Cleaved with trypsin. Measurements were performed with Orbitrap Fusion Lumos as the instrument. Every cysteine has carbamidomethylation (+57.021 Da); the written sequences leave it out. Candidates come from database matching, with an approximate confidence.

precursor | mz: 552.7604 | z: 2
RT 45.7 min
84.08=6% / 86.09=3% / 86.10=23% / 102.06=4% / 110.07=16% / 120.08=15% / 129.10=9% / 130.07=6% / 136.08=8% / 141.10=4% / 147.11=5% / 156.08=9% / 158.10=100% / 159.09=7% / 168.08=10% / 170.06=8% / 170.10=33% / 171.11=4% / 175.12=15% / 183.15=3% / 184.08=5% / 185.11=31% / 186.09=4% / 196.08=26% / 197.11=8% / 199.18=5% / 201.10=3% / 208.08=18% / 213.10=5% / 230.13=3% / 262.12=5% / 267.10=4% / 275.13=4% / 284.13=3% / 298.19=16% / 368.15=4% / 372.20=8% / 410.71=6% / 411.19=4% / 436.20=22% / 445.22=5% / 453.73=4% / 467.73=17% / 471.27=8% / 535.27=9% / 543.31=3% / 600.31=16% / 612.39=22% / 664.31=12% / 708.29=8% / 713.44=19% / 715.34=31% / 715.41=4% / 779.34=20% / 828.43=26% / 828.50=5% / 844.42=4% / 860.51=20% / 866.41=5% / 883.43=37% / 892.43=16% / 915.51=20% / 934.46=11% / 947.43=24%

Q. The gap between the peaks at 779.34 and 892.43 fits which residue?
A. The match is leucine or isoleucine (L/I): gap 113.09, residue mass 113.08.

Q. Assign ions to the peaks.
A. y1 175.12, y3 436.20, y4 535.27, y5 664.31, y6 779.34, y7 892.43, b1 213.10, y3-CH4SO 372.20, y4-CH4SO 471.27, y5-CH4SO 600.31, y6-CH4SO 715.34, y7-CH4SO 828.43, b7-CH4SO 866.41, a1 185.11, a2 298.19, imm. L/I 86.10, imm. E 102.06, imm. W 159.09

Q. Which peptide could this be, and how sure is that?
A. [Delta:H(2)C(2)]-WLDEVNM[Oxidation]R, probable, 85%

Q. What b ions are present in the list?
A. b1.